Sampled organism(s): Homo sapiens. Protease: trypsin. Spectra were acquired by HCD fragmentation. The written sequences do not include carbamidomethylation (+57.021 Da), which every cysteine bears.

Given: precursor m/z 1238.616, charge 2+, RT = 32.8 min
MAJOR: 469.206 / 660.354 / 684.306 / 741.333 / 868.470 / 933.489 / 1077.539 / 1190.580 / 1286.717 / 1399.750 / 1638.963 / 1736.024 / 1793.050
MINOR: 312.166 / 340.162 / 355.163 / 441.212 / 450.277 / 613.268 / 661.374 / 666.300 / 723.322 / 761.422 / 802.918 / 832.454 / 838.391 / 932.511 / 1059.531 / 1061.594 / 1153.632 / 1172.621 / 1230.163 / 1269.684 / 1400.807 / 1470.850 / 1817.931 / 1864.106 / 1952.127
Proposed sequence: GGGPAEGSAGPPAALPQQTATPETSVK
Estimated confidence: 0.90
Other possibilities: none close
Formula: C105H170N30O39
Cleavages seen: 11 of 26
Protein match: Myosin light chain kinase 2, skeletal/cardiac muscle (MYLK2, Q9H1R3)
Location: 83-109
Observed mass: 2475.217 Da
Explained peaks: 312.166 (a5); 340.162 (b5); 355.163 (int GPAE); 441.212 (a6); 469.206 (b6); 613.268 (b8); 660.354 (y6); 666.300 (b9-H2O); 684.306 (b9); 723.322 (b10-H2O); 741.333 (b10); 761.422 (y7); 832.454 (y8); 868.470 (y17²⁺); 932.511 (y19²⁺); 933.489 (y9); 1172.621 (y25-H2O²⁺); 1190.580 (b15); 1399.750 (y13)